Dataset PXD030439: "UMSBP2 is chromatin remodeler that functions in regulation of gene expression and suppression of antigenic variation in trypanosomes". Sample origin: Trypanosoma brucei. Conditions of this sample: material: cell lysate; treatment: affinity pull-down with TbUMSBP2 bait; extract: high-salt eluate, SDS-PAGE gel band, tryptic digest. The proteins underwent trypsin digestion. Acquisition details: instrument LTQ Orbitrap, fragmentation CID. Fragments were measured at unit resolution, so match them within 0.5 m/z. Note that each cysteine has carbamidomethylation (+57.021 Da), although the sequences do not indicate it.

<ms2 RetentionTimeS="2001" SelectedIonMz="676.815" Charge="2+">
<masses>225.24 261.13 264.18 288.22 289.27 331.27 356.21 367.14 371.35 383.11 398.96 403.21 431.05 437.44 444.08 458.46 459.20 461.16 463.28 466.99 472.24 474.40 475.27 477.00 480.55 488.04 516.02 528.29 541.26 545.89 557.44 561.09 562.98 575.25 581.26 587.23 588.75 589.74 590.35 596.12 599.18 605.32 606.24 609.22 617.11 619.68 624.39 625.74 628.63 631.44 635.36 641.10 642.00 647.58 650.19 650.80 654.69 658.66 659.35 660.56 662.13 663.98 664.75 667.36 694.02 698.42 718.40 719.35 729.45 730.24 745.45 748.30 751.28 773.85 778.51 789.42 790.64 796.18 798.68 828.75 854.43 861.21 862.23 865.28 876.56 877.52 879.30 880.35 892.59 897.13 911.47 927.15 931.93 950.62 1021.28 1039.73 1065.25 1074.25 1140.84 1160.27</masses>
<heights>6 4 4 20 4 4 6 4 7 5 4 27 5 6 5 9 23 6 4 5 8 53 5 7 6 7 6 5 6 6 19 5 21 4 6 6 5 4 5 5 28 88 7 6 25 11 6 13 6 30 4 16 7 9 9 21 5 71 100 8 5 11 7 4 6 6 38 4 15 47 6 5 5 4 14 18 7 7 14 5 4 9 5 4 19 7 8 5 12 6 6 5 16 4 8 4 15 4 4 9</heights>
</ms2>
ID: EMDTSALMADIR (0.99)
Modified residues: none
Molecular formula: C54H93N15O21S2
Explained intensity: 32%
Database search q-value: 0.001
Protein match: Thimet oligopeptidase A, putative (Tb07.8P12.250, Q57U35)
Position in protein: 577-588
Neutral mass: 1351.615 Da
Order taken from the database: E1-M2, D3-T4, I11-R12
Annotation: 261.13 b2, 288.22 y2, 403.21 y3, 459.20 b4-H2O, 474.40 y4, 475.27 y4 iso1, 605.32 y5, 606.24 y5 iso1, 635.36 b6, 718.40 y6, 719.35 y6 iso1, 730.24 b7-H2O, 748.30 b7, 789.42 y7, 876.56 y8, 877.52 y8 iso1, 879.30 b8, 880.35 b8 iso1